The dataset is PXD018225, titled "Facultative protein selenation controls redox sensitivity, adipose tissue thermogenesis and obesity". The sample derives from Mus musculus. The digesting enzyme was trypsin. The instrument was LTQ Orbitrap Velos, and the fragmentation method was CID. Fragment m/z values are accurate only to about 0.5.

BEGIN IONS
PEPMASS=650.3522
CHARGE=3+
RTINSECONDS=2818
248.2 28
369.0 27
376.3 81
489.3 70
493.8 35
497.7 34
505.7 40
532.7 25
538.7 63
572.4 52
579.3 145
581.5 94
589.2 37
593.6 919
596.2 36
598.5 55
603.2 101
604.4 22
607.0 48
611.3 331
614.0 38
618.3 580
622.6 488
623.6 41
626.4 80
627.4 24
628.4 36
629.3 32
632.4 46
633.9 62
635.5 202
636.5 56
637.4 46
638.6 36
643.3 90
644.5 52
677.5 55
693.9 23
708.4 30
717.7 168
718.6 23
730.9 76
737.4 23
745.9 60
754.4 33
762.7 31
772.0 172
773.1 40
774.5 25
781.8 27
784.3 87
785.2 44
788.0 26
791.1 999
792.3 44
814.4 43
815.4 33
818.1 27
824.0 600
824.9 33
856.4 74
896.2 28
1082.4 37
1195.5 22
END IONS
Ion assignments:
m/z 376.3: y1
m/z 489.3: y2
m/z 626.4: y3
m/z 633.9: y10²⁺
m/z 677.5: y11²⁺
m/z 745.9: y12²⁺
m/z 596.2: b4
m/z 1082.4: b10
m/z 1195.5: b11
m/z 730.9: b13²⁺
m/z 627.4: y3 M+1
Match: C(nem)MVHSAGGTLIQHLK(tmt)
Estimated confidence: 0.90
Calculated monoisotopic mass: 1948.0226 Da
Mass error: +6.3 ppm
Bonds covered: 8 of 14
Source protein: Acetoacetyl-CoA synthetase (Aacs, Q9D2R0)
Location: 299-313
Stretches of unproven order: C1-V3, A6-L10